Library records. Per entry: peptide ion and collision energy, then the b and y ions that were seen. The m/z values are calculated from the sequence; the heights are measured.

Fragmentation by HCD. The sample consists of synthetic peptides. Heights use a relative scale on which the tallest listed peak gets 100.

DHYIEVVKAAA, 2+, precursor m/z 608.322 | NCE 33
161.092  5 [y2]
232.129  3 [y3]
253.093  100 [b2]
360.224  18 [y4]
416.156  48 [b3]
459.293  5 [y5]
528.280  9 [b9^2]
529.241  10 [b4]
550.809  2 [y10^2]
558.361  2 [y6]
563.798  4 [b10^2]
658.283  16 [b5]
687.404  3 [y7]
757.352  19 [b6]
800.488  3 [y8]
856.420  10 [b7]
963.551  3 [y9]

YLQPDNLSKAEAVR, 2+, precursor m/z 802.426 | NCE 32
175.119  6 [y1]
277.155  19 [b2]
345.224  6 [y3]
405.213  12 [b3]
474.267  3 [y4]
494.283  5 [y9^2]
545.304  11 [y5]
551.796  4 [y10^2]
600.323  48 [y11^2]
664.352  5 [y12^2]
673.399  7 [y6]
720.894  2 [y13^2]
760.431  21 [y7]
873.515  7 [y8]
987.558  14 [y9]
1102.585  6 [y10]
1199.638  100 [y11]
1327.696  5 [y12]

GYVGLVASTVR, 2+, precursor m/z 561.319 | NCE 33
175.119  15 [y1]
221.092  100 [b2]
274.187  5 [y2]
316.690  1 [y6^2]
320.160  18 [b3]
373.232  1 [y7^2]
375.235  7 [y3]
377.182  21 [b4]
462.267  44 [y4]
490.266  8 [b5]
533.304  72 [y5]
589.334  1 [b6]
632.373  69 [y6]
745.457  16 [y7]
802.478  93 [y8]
901.547  20 [y9]

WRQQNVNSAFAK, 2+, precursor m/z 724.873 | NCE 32
147.113  84 [y1]
218.150  100 [y2]
343.188  16 [b2]
365.218  68 [y3]
406.712  5 [b6^2]
436.255  21 [y4]
463.733  11 [b7^2]
507.249  42 [b8^2]
523.287  16 [y5]
542.768  21 [b9^2]
599.305  16 [b4]
616.302  5 [b10^2]
637.330  21 [y6]
651.821  11 [b11^2]
713.348  26 [b5]
736.399  5 [y7]
812.416  37 [b6]
850.442  5 [y8]
926.459  26 [b7]
1013.491  21 [b8]
1084.528  100 [b9]
1106.559  11 [y10]
1231.597  68 [b10]
1302.634  53 [b11]

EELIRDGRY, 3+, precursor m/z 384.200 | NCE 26
182.081  4 [y1]
259.092  1 [b2]
333.670  70 [y5^2]
390.212  91 [y6^2]
395.204  13 [y3]
446.754  100 [y7^2]
510.231  11 [y4]
511.275  16 [y8^2]